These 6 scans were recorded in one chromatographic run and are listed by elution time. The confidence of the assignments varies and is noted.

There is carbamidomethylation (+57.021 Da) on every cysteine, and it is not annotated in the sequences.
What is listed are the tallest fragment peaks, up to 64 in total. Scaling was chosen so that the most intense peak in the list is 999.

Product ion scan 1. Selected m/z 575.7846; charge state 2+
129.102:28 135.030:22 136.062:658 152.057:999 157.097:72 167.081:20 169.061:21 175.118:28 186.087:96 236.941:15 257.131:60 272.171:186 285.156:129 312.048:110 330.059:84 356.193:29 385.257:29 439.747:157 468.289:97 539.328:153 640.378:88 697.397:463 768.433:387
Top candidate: VGQAGTAT(+79.97)LPR, 0.95
Modified residues: phosphorylation on T8
Mass error: +0.3 ppm
Residues whose order the peaks leave open: V1-G2, G5-T8
Identified fragments: 697.397: y(7)-H3PO4; 768.433: y(8)-H3PO4; 272.171: y(2); 539.328: y(5)-H3PO4; 285.156: b(3); 468.289: y(4)-H3PO4; 186.087: internal GQ; 640.378: y(6)-H3PO4; 157.097: b(2); 385.257: y(3); 356.193: b(4); 175.118: y(1); 129.102: a(2)

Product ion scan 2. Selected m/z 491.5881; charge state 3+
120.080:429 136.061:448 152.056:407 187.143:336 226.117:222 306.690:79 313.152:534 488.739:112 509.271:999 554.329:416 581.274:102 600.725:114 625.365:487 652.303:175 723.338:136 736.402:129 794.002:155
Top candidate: PQSPVIQAAAVS(+79.97)PK, 0.90
Modified residues: phosphorylation on S12
Mass error: -0.8 ppm
Residues whose order the peaks leave open: P1-Q2, P4-V5, I6-Q7, A10-K14
Identified fragments: 509.271: b(5); 313.152: b(3); 625.365: y(7)-H3PO4; 554.329: y(6)-H3PO4; 226.117: b(2); 652.303: y(6); 723.338: y(7); 581.274: y(5)

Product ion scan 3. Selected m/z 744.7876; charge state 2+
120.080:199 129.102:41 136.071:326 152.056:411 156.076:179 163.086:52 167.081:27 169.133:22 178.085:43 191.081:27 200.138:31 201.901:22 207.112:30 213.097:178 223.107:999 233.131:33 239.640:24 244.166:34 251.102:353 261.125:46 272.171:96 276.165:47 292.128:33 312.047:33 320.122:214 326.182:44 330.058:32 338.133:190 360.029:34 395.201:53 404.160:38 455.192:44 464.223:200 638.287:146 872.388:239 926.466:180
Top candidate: SYSYSFSSSS(+79.97)IGH, 0.25; or SYSYSFS(+79.97)SSSIGH, 0.10; or SYSYSFSS(+79.97)SSIGH, 0.05; or SYSYSFSSS(+79.97)SIGH, 0.05; or something unlisted, 0.55
Identified fragments, assuming the first: 223.107: a(2); 251.102: b(2); 320.122: b(3)-H2O; 120.080: Imm-F; 338.133: b(3); 156.076: y(1); 213.097: y(2); 395.201: y(4)-H3PO4; 326.182: y(3)

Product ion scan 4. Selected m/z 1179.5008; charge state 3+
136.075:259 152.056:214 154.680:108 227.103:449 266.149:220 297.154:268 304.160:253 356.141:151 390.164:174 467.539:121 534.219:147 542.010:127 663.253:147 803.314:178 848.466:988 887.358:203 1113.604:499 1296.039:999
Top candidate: LAPAPAQAGAPPAPEYYPEEDEELES(+79.97)AEDDER, 0.60; or something unlisted, 0.40
Identified fragments: 1296.039: y(22)-H3PO4²⁺; 848.466: b(10); 1113.604: b(13); 227.103: internal PE; 297.154: internal PAQ; 136.075: Imm-Y; 304.160: y(2); 266.149: internal PAP; 887.358: y(15)-H3PO4²⁺; 803.314: y(7)-H3PO4; 390.164: internal PEY; 534.219: y(4); 663.253: y(5)

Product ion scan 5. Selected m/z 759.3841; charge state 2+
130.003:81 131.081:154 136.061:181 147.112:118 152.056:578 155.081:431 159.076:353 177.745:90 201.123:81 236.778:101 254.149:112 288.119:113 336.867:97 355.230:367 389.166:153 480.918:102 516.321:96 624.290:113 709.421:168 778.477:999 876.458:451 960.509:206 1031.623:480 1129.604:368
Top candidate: SAETPGVPS(+79.97)PIAALK, 0.90
Modified residues: phosphorylation on S9
Mass error: -0.1 ppm
Residues whose order the peaks leave open: S1-A2, P5-V7, P8-L14
Identified fragments: 778.477: y(8)-H3PO4; 1031.623: y(11)-H3PO4; 876.458: y(8); 155.081: internal PG; 1129.604: y(11); 159.076: b(2); 131.081: a(2); 389.166: b(4); 147.112: y(1); 288.119: b(3); 624.290: b(7)-H2O; 254.149: internal PGV; 516.321: y(11)-H3PO4²⁺

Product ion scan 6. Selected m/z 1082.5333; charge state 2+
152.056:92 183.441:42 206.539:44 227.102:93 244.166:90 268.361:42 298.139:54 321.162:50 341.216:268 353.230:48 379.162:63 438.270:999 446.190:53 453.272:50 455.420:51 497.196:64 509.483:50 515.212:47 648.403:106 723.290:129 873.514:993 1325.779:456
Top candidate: ATGDTS(+79.97)PEPELLPGAPLPPPK, 0.85; or something unlisted, 0.15
Modified residues: phosphorylation on S6
Mass error: +0.9 ppm
Residues whose order the peaks leave open: A1-T5, S6-E8, P9-L12, P13-A15, P16-L17, P20-K21
Identified fragments: 438.270: y(4); 873.514: y(9); 1325.779: y(13); 341.216: y(3); 648.403: y(6); 227.102: internal PE; 244.166: y(2); 446.190: b(5); 453.272: internal PELL; 515.212: b(6)-H3PO4

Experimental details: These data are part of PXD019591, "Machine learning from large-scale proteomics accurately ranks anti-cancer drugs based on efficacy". Organism(s): Homo sapiens. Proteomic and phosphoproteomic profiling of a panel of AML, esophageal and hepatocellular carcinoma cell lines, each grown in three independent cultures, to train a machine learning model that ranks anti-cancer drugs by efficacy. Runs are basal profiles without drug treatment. Conditions of this sample: material: cancer cell line. The digesting enzyme was trypsin. Instrument = Q Exactive Plus.